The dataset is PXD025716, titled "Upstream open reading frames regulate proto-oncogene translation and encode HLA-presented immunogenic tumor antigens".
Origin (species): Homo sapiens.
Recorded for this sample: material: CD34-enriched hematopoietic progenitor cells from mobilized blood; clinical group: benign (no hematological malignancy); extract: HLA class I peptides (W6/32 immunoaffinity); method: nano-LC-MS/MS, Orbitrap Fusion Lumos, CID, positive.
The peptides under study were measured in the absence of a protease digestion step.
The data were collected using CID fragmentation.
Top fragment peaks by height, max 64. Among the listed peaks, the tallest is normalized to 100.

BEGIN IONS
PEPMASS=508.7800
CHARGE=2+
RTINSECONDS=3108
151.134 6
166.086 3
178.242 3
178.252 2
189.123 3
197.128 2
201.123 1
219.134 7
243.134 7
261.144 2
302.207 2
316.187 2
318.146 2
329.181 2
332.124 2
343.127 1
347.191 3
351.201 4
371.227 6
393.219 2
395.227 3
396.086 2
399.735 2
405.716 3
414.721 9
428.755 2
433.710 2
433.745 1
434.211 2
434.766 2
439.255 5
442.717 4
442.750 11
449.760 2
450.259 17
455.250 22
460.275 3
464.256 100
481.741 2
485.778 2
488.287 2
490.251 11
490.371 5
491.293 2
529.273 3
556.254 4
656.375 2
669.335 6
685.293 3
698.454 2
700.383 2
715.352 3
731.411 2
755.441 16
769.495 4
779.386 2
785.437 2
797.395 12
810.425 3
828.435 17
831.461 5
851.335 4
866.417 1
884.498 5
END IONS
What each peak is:
ion	m/z
y2	189.123
y3	302.207
y4	488.287
y7	731.411
b5	529.273
b6	715.352
b7	828.435
b7^2+	414.721
b8^2+	464.256
b7-H2O	810.425
b7-H2O^2+	405.716
b8-H2O^2+	455.250
Sequence: ERSGVWLVA
Assignment confidence: very high, 99%
Formula: C46H73N13O13
Explained intensity: 45%
Bonds covered: 5 of 8
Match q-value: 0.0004
Species: Homo sapiens
Stretches of unproven order: E1-R2, S3-V5
Probable second peptide in the scan: EHFAALQSL, charge 2, m/z 508.26; its peaks: y2 219.134, y3 347.191, y4 460.275, b5 556.254, b6 669.335, b7 797.395